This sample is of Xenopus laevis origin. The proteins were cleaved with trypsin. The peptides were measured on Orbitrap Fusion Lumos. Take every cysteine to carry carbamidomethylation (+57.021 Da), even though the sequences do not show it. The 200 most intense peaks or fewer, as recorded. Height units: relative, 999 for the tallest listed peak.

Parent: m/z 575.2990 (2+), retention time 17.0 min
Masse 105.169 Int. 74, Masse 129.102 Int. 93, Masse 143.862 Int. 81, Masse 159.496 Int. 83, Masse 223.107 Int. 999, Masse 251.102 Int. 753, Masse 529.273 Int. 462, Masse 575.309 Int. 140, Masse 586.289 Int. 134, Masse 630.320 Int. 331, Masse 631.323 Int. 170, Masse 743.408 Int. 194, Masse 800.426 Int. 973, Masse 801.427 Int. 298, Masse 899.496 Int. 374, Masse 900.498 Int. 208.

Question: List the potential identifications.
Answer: SYVGLTPEQR (prob. 99%)

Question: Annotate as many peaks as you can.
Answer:
- a2, 223.107
- b2, 251.102
- y4, 529.273
- y5, 630.320
- y5 M+1, 631.323
- y6, 743.408
- y7, 800.426
- y7 M+1, 801.427
- y8, 899.496
- y8 M+1, 900.498

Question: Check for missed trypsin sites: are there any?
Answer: Zero.